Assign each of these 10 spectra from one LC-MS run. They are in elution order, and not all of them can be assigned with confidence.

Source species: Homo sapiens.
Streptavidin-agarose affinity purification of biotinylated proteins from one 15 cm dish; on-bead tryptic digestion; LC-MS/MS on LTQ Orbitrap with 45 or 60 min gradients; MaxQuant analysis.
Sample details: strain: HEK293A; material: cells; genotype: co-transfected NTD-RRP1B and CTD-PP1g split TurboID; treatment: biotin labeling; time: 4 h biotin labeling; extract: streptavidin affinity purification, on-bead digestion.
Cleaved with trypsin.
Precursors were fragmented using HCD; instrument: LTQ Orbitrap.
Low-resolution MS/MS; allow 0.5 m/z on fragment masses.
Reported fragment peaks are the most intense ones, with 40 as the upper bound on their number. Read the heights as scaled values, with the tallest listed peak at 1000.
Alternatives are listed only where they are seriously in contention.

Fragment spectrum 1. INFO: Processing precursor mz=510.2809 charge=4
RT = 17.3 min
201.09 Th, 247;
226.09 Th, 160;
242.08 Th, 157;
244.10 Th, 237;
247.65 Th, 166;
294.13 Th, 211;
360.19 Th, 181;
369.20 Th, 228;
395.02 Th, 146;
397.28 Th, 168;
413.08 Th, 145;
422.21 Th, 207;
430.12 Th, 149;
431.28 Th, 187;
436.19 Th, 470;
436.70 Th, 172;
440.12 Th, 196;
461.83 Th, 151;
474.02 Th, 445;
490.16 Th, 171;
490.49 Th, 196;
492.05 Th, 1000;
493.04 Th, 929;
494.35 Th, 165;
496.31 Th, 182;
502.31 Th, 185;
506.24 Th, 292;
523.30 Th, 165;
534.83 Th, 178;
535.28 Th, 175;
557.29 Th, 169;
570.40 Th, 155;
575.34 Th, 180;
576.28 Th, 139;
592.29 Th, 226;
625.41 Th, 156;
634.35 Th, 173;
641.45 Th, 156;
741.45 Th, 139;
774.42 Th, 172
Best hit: KAEVEGKDLPEHAVLKM[Oxidation]K
Confidence in the match: near certain, 99%
PTMs: oxidation on M17 | Molecular formula: C89H152N24O28S | Theoretical neutral mass: 2037.0929 Da | Explained intensity: 12% | Backbone bonds with an ion: 5 of 17 | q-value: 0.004 | Measured neutral mass: 2037.094 Da
Marked peaks: 294.13 = y2, 422.21 = y3, 535.28 = y4, 557.29 = b5, 634.35 = y5, 741.45 = y13^2

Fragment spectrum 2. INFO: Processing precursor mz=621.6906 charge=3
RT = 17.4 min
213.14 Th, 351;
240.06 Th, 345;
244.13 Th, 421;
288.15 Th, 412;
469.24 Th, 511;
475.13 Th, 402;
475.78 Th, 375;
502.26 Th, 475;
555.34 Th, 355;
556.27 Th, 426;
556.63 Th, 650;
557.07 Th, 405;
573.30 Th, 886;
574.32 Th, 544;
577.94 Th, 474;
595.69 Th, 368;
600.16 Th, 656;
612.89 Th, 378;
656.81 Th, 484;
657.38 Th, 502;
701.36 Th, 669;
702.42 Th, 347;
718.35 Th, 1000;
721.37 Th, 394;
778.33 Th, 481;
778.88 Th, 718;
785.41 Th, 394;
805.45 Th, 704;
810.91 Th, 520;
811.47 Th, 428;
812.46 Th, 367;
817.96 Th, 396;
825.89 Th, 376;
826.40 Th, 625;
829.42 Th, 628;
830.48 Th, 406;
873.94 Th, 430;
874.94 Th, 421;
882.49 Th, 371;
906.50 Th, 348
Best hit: VIERPPLTQQQAAQKR
Confidence in the match: near certain, 99%
PTMs: none | Molecular formula: C80H139N27O24 | Theoretical neutral mass: 1862.0486 Da | Explained intensity: 34% | Backbone bonds with an ion: 8 of 15 | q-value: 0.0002 | Measured neutral mass: 1862.050 Da
Marked peaks: 213.14 = b2, 502.26 = y4, 555.34 = y5-H2O, 573.30 = y5, 701.36 = y6, 702.42 = y6+i, 805.45 = b7, 811.47 = y7-H2O, 826.40 = y14^2, 829.42 = y7, 830.48 = y7+i, 882.49 = y15^2, 906.50 = b8

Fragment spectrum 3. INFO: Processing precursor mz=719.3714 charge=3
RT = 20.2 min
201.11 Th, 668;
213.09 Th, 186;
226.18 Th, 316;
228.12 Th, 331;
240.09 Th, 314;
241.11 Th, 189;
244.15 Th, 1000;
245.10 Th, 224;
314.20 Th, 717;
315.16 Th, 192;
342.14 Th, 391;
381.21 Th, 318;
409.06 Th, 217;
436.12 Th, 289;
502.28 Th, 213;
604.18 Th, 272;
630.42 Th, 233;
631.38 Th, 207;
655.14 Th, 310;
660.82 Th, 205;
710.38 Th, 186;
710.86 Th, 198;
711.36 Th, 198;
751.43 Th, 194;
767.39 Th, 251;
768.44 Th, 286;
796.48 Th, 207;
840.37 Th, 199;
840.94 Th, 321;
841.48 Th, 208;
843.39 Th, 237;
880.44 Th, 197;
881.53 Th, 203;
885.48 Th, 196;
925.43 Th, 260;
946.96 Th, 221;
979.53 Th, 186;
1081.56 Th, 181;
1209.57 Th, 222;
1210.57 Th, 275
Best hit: SILVKDTQAM[Oxidation]KEMHFHPK
Confidence in the match: likely, 80%
Could also be: SILVKDTQAMKEM[Oxidation]HFHPK (long shot, 10%)
Measured neutral mass: 2155.092 Da
Marked peaks, taking the likeliest candidate: 201.11 = b2, 226.18 = y2-H2O, 244.15 = y2, 314.20 = b3, 381.21 = y3, 796.48 = y6, 885.48 = b8, 925.43 = y7

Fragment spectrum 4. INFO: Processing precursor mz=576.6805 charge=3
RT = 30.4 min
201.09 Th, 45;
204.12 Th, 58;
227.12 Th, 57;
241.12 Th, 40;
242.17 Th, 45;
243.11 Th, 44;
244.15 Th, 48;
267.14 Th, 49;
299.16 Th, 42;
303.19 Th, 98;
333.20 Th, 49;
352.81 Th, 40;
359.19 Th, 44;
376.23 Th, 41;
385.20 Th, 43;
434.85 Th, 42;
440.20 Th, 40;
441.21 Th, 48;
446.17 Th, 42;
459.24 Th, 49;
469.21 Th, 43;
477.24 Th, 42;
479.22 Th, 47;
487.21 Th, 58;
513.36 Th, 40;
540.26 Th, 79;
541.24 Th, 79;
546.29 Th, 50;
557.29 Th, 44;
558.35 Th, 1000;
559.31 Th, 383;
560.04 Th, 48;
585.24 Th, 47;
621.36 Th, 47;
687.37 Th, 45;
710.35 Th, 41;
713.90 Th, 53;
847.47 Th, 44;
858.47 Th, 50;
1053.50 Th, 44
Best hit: TSLGKVGVKEELLAVGK
Confidence in the match: very likely, 90%
PTMs: none | Molecular formula: C77H138N20O24 | Theoretical neutral mass: 1727.0193 Da | Explained intensity: 40% | Backbone bonds with an ion: 4 of 16 | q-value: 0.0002 | Measured neutral mass: 1727.020 Da
Marked peaks: 204.12 = y2, 303.19 = y3, 359.19 = b4, 459.24 = a5, 558.35 = a6, 858.47 = y8

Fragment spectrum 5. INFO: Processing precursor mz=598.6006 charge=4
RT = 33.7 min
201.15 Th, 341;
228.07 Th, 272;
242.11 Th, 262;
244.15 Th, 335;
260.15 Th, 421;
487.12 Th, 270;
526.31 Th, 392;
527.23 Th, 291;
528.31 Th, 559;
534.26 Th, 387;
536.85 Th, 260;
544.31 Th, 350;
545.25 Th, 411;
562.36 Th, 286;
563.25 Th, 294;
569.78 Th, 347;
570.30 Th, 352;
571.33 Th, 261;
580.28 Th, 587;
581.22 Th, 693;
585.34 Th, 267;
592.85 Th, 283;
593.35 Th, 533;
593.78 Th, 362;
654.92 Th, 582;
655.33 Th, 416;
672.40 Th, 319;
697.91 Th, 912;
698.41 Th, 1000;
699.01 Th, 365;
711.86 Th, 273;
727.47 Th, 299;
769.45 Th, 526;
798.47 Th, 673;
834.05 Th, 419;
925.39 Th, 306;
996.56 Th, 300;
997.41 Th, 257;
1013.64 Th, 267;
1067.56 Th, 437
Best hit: DVKGQIGAPMPGKVIDIKVVAGAK
Confidence in the match: very likely, 90%
PTMs: none | Molecular formula: C107H187N29O30S | Theoretical neutral mass: 2390.3719 Da | Explained intensity: 29% | Backbone bonds with an ion: 7 of 23 | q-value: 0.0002 | Measured neutral mass: 2390.373 Da
Marked peaks: 526.31 = y6-H2O, 528.31 = b5, 544.31 = y6, 672.40 = y7, 697.91 = y14^2, 698.41 = b7, 769.45 = b8, 996.56 = y20^2 or y10-NH3, 1013.64 = y10

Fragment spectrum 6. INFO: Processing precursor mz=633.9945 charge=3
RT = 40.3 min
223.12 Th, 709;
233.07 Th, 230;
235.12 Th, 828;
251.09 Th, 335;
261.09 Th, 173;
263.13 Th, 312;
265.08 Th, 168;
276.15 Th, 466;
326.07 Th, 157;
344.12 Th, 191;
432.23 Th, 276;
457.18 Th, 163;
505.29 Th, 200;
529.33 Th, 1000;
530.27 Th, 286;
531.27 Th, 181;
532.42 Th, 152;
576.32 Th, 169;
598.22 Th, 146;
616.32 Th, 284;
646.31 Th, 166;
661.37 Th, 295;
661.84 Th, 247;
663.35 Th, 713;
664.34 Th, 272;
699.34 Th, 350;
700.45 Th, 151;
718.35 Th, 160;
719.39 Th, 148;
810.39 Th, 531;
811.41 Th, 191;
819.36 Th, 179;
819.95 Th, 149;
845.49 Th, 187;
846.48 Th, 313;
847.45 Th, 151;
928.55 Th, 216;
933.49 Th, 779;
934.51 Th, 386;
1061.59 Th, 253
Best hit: VYAEDPYKSFGLPSIGR at M+1
Confidence in the match: very likely, 90%
PTMs: none | Molecular formula: C88H131N21O26 | Theoretical neutral mass: 1897.9574 Da | Explained intensity: 47% | Backbone bonds with an ion: 8 of 16 | Measured neutral mass: 1898.962 Da (M+1 peak)
Marked peaks: 235.12 = a2, 263.13 = b2, 265.08 = y5^2, 432.23 = y4, 529.33 = y5, 530.27 = y5+i, 661.37 = y12^2, 699.34 = y7, 700.45 = y7+i, 819.36 = y15^2, 846.48 = y8, 847.45 = y8+i, 933.49 = y9, 934.51 = y9+i, 1061.59 = y10

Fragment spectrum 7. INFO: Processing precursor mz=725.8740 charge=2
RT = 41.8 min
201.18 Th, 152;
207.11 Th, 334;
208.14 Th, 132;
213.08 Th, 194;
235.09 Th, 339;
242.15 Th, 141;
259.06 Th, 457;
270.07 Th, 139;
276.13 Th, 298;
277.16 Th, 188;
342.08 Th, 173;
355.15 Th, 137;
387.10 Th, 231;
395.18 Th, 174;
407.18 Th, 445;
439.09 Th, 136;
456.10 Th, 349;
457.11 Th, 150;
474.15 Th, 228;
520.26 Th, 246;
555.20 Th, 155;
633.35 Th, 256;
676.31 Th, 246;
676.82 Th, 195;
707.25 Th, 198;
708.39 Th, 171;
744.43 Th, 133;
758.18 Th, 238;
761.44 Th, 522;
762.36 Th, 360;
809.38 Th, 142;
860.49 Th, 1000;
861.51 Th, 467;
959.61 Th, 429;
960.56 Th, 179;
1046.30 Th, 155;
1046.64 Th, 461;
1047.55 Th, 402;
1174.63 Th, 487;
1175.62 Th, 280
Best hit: EM[Oxidation]QSVVQLIMTR
Confidence in the match: near certain, 99%
PTMs: oxidation on M2 | Molecular formula: C60H107N17O20S2 | Theoretical neutral mass: 1449.7320 Da | Explained intensity: 53% | Backbone bonds with an ion: 9 of 11 | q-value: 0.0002 | Measured neutral mass: 1449.733 Da
Marked peaks: 259.06 = b2-H2O, 276.13 = y2, 387.10 = b3-H2O, 407.18 = y3, 474.15 = b4-H2O, 520.26 = y4, 633.35 = y5, 744.43 = y6-NH3, 761.44 = y6, 860.49 = y7, 861.51 = y7+i, 959.61 = y8, 960.56 = y8+i, 1046.64 = y9, 1174.63 = y10

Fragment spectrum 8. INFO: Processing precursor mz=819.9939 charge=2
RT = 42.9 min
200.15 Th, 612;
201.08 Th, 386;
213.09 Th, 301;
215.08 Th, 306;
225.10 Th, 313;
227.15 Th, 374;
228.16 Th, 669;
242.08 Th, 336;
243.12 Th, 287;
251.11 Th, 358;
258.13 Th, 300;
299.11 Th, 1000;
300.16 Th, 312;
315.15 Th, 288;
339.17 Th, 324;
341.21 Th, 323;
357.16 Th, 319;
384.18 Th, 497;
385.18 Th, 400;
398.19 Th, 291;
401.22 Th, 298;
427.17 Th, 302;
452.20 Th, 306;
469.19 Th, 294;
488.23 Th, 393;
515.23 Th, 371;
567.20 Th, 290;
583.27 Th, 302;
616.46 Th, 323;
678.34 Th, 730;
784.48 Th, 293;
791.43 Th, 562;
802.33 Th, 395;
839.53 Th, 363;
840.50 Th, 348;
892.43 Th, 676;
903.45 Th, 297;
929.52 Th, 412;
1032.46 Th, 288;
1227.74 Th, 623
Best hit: AINIGQLVDVKVLEK
Confidence in the match: near certain, 99%
PTMs: none | Molecular formula: C74H131N19O22 | Theoretical neutral mass: 1637.9716 Da | Explained intensity: 32% | Backbone bonds with an ion: 7 of 14 | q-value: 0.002 | Measured neutral mass: 1637.973 Da
Marked peaks: 258.13 = y2-H2O, 299.11 = b3, 384.18 = a4, 452.20 = b5-NH3, 469.19 = b5, 488.23 = y4, 616.46 = y5, 784.48 = y14^2, 791.43 = b8-H2O, 929.52 = y8, 1227.74 = y11

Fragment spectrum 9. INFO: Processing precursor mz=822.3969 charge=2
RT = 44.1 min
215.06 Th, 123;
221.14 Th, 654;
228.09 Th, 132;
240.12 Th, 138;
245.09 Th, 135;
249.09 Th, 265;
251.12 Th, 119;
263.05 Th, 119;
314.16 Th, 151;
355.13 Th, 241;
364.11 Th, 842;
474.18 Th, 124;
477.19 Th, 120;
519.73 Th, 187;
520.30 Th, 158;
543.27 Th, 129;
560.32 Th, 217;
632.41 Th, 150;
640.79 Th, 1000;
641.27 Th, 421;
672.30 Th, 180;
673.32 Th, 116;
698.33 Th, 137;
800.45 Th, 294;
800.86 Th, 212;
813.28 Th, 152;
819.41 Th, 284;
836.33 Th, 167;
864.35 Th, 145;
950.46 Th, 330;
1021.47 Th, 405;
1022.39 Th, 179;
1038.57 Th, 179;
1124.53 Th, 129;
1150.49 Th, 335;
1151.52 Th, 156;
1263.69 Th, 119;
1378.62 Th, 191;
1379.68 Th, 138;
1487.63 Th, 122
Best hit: TFDLEAMFEQTRR
Confidence in the match: near certain, 99%
PTMs: none | Molecular formula: C71H110N20O23S | Theoretical neutral mass: 1642.7773 Da | Explained intensity: 68% | Backbone bonds with an ion: 6 of 12 | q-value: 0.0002 | Measured neutral mass: 1642.779 Da
Marked peaks: 221.14 = a2, 249.09 = b2, 314.16 = y2-NH3, 364.11 = b3, 477.19 = b4, 519.73 = y8^2, 543.27 = y4-NH3, 560.32 = y4, 640.79 = y10^2, 672.30 = y5-NH3, 698.33 = y11^2, 813.28 = prec-H2O^2, 819.41 = y6-NH3, 836.33 = y6, 950.46 = y7-NH3, 1021.47 = y8-NH3, 1022.39 = y8-NH3+i, 1038.57 = y8, 1150.49 = y9-NH3, 1151.52 = y9-NH3+i, 1378.62 = y11-NH3, 1379.68 = y11-NH3+i

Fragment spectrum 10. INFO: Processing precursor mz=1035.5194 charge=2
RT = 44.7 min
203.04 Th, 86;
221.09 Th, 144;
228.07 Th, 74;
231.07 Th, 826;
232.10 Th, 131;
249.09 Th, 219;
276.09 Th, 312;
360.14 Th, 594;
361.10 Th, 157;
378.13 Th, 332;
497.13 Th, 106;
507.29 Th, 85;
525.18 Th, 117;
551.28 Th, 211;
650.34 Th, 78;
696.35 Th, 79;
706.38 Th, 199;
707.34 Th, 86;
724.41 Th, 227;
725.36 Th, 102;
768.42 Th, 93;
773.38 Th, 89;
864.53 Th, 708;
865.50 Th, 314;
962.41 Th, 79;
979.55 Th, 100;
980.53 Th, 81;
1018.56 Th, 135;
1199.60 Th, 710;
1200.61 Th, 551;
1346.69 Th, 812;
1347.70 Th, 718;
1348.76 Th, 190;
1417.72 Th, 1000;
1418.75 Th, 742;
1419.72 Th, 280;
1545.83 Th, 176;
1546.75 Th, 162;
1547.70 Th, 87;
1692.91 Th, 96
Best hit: FTEFKAFYGDTLVTGFAR
Confidence in the match: near certain, 99%
PTMs: none | Molecular formula: C99H140N22O27 | Theoretical neutral mass: 2069.0258 Da | Explained intensity: 88% | Backbone bonds with an ion: 10 of 17 | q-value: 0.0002 | Measured neutral mass: 2069.024 Da
Marked peaks: 221.09 = a2, 228.07 = y2-H2O, 231.07 = b2-H2O, 249.09 = b2, 360.14 = b3-H2O, 361.10 = b3-H2O+i, 378.13 = b3, 497.13 = a4, 507.29 = b4-H2O, 525.18 = b4, 551.28 = y5, 650.34 = y6, 696.35 = a6, 706.38 = b6-H2O, 724.41 = b6, 725.36 = b6+i, 773.38 = y14^2, 864.53 = y8, 865.50 = y8+i, 962.41 = y9-NH3, 979.55 = y9, 1018.56 = y10-H2O, 1199.60 = y11, 1200.61 = y11+i, 1346.69 = y12, 1347.70 = y12+i, 1417.72 = y13, 1418.75 = y13+i, 1545.83 = y14, 1546.75 = y14+i, 1692.91 = y15